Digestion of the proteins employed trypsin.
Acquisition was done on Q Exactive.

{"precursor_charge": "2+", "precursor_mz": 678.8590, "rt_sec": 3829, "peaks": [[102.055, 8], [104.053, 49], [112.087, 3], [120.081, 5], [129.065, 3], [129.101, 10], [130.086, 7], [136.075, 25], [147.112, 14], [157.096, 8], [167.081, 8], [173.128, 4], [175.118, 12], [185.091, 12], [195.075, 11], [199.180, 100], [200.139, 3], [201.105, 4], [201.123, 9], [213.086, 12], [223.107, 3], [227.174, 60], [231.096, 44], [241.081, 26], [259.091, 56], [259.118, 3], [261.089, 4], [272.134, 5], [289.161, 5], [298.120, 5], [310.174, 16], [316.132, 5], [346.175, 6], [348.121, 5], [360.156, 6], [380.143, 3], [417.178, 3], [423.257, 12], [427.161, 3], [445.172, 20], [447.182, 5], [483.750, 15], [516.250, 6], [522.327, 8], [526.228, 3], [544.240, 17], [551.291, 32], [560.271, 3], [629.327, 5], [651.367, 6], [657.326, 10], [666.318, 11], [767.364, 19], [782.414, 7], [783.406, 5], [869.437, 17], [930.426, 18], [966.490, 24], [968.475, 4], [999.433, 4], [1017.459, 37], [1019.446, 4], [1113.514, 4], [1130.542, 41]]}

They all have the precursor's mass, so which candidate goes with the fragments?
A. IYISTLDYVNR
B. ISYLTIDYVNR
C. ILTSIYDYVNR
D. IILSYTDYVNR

Answer: D (IILSYTDYVNR).

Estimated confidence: 0.99
Annotated peaks: a(2) = 199.180; b(2) = 227.174; y(9) = 1130.542; y(8) = 1017.459; y(4) = 551.291; immonium Y = 136.075; y(6) = 767.364; y(7) = 930.426; y(1) = 175.118; y(5) = 666.318; internal LS = 201.123; y(2)-NH3 = 272.134; y(2) = 289.161; internal LS-CO = 173.128; y(9)-NH3 = 1113.514; immonium R-NH3 = 112.087; internal YTD = 380.143
Probably mixed in: EEMPSMEVLYK, charge 2, m/z 678.31; its peaks: y(1) = 147.112; b(2) = 259.091; y(2) = 310.174; y(3) = 423.257; y(4) = 522.327; y(5) = 651.367; y(7) = 869.437; y(8) = 966.490